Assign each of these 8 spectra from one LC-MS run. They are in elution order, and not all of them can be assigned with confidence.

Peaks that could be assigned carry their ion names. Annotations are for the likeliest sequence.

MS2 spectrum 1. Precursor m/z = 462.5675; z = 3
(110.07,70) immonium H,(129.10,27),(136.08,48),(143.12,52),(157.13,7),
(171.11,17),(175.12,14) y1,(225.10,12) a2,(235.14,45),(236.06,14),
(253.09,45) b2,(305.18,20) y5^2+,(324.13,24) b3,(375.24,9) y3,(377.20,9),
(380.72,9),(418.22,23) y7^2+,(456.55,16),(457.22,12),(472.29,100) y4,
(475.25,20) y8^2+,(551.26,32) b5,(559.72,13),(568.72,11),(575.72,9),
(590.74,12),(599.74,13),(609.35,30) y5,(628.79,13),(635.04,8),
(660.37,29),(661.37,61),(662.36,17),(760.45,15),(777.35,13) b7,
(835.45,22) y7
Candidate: DHALNPEHPVTR
Probability correct: 99%
Bond coverage: 8 of 11; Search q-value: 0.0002; Order not fixed by the main ion series: D1-H2, P6-E7, V10-T11

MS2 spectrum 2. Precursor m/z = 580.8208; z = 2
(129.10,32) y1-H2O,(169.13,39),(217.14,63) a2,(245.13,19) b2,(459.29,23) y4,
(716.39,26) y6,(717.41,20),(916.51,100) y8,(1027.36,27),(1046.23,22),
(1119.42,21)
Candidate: IMSLQEPSKK
Probability correct: 90%
Bond coverage: 3 of 9; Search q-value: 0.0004; Order not fixed by the main ion series: I1-M2, S3-L4, Q5-E6, P7-K10

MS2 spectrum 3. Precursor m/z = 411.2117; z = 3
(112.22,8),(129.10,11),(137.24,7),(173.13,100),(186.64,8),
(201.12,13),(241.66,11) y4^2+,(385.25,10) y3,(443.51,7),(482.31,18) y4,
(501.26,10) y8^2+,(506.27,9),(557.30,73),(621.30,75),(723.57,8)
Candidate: VMM(+15.99)DEKPPLR
Probability correct: 80%
Could also be: VM(+15.99)MDEKPPLR (confidence 10%)
Localization is not certain.

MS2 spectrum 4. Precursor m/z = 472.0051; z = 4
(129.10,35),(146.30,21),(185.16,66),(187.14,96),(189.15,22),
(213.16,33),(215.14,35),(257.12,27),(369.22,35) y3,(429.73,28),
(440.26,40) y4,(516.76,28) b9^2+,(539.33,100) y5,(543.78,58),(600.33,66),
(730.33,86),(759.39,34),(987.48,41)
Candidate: GKYFAHTLNNTVVAPPR
Probability correct: 90%
Bond coverage: 4 of 16; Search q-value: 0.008; Order not fixed by the main ion series: G1-N9, N10-V12, P15-R17

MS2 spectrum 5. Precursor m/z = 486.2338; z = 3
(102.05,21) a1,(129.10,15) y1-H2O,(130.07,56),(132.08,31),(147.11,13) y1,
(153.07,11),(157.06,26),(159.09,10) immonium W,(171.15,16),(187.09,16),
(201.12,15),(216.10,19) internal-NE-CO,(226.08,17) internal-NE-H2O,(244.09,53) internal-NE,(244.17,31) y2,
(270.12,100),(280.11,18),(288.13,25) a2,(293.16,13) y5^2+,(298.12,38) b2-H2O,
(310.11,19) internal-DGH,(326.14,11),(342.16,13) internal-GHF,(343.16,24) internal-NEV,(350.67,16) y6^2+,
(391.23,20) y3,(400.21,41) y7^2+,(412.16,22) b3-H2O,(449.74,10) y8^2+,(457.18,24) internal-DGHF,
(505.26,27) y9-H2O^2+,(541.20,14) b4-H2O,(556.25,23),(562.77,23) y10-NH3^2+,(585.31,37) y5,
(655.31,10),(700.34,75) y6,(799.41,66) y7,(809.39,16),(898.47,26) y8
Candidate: EWNEVVDGHFPK
Probability correct: 98%
Bond coverage: 7 of 11; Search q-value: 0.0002; Order not fixed by the main ion series: E1-E4, G8-H9

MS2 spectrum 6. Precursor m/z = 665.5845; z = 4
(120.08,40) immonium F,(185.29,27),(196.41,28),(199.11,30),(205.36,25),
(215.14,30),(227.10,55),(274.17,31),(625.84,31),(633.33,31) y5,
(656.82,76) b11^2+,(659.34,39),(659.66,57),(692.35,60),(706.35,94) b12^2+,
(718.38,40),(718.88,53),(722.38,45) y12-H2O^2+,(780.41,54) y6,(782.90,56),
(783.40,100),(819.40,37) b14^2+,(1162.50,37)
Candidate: NKDIITNHFDNVPELEFNLQMK
Probability correct: 60%
Could also be: something else (confidence 40%)

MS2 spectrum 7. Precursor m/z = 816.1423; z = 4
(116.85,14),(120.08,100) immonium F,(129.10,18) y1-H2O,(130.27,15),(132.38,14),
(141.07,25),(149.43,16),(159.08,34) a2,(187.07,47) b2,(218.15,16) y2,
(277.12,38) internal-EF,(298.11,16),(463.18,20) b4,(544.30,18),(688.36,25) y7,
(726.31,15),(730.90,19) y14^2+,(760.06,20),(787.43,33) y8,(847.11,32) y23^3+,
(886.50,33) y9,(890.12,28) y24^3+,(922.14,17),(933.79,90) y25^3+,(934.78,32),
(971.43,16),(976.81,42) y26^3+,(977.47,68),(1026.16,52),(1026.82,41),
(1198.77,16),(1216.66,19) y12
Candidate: GEFEMEYVRYEEAPAMISDKVVAEAQAAK
Probability correct: 90%
Bond coverage: 11 of 28; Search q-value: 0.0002; Order not fixed by the main ion series: G1-E2, Y7-A15, M16-I17, S18-K20, A23-A27, A28-K29

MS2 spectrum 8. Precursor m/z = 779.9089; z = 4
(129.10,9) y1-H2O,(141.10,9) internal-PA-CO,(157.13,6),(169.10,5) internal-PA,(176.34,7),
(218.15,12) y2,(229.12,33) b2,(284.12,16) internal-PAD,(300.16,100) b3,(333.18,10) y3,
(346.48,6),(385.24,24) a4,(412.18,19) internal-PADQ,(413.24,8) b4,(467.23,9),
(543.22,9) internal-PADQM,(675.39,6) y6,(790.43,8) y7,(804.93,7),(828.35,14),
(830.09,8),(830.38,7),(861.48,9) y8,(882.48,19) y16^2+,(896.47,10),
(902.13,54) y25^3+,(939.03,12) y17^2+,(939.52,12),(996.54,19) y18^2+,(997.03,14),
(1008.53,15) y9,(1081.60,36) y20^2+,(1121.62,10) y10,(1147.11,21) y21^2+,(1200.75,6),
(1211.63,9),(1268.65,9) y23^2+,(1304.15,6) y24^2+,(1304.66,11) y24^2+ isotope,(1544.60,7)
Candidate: IDAIPADQMGLDIGVETQKLFADTIKDAK
Probability correct: 99%
Bond coverage: 17 of 28; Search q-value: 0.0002; Order not fixed by the main ion series: I1-D2, D7-Q8, G10-L11, G14-K19, T24-K26, A28-K29

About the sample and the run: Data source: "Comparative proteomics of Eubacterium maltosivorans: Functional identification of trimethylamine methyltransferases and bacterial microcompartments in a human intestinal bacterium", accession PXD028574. This sample is of Eubacterium maltosivorans origin. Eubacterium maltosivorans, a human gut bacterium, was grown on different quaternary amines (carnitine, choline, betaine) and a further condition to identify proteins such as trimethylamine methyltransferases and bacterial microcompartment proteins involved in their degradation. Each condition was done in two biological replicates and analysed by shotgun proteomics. Sample conditions: material: cells; medium: basal medium with 2.5 g/L peptone and 2.5 g/L yeast extract; time: late exponential phase. For digestion, trypsin was used. Precursors were fragmented using HCD; instrument: Orbitrap Exploris 480.